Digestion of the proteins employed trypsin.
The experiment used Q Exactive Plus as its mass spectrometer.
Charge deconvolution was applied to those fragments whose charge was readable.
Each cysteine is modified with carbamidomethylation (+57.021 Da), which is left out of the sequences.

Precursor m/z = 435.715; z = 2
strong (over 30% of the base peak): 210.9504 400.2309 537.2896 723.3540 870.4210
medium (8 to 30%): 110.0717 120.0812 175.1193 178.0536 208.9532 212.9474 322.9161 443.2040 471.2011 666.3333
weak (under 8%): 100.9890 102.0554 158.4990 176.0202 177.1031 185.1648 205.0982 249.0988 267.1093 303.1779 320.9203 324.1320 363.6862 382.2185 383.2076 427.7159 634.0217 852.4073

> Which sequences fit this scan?
* FGEHPQR (99%)

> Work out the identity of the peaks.
- y1, 175.1193
- y2, 303.1779
- y3, 400.2309
- y4, 537.2896
- y5, 666.3333
- y6, 723.3540
- b2, 205.0982
- b4, 471.2011
- y3-H2O, 382.2185
- y3-NH3, 383.2076
- a2, 177.1031
- a4, 443.2040
- precursor, 870.4210
- internal-EH-H2O, 249.0988
- internal-EH, 267.1093
- internal-GEH, 324.1320
- imm E, 102.0554
- imm H, 110.0717
- imm F, 120.0812

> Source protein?
Glycine betaine/proline betaine transport system ATP-binding protein ProV (proV, P14175), residues 14 to 20.

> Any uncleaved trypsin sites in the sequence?
Count: 0.

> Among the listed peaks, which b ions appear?
b2 and b4.